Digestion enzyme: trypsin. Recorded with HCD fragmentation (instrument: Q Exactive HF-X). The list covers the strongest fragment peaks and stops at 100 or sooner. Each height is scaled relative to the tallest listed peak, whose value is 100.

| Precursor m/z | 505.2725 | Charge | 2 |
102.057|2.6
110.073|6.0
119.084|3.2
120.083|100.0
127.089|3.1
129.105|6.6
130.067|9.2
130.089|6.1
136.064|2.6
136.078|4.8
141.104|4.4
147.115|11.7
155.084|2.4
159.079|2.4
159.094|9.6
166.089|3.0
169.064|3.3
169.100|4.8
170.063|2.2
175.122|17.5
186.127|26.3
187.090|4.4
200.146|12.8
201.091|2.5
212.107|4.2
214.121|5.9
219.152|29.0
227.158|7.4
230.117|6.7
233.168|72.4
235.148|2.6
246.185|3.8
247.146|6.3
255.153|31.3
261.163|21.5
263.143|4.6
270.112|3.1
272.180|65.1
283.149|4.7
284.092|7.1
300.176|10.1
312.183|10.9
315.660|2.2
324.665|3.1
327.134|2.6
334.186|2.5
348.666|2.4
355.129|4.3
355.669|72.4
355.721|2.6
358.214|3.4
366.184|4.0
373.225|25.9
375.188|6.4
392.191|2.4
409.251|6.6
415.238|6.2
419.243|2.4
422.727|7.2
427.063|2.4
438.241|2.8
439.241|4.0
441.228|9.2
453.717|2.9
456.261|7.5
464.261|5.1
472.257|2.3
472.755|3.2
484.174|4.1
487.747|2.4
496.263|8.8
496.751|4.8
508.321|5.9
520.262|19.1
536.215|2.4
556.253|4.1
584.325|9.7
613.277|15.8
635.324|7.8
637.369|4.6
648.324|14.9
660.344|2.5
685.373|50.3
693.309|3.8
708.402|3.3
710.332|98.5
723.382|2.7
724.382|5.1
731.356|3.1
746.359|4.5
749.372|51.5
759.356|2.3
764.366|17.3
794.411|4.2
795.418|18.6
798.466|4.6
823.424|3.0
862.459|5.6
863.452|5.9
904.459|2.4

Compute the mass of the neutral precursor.
Neutral mass = 2 × (m/z − 1.00728) = 1008.530 Da.

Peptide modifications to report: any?
The answer is yes: oxidation on M5.

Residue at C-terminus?
Arginine, i.e. R.

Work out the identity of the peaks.
120.083 = immonium F, 233.168 = a2, 749.372 = y6, 685.373 = y6-CH4SO, 373.225 = y3, 261.163 = b2, 520.262 = y4, 175.122 = y1, 648.324 = y5, 584.325 = y5-CH4SO, 496.263 = precursor-H2O++, 456.261 = y4-CH4SO, 422.727 = y7-H2O++, 375.188 = y6++, 862.459 = y7, 496.751 = precursor-NH3++, 366.184 = y6-H2O++, 731.356 = y6-H2O, 324.665 = y5++, 472.257 = b4-H2O, 315.660 = y5-H2O++

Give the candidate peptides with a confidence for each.
1. FLTQM(ox)PTR | probable
Looks chimeric with: EGDAEVYVK/2 at m/z 505.25, with 147.115 = y1, 246.185 = y2, 409.251 = y3, 508.321 = y4, 637.369 = y5, 708.402 = y6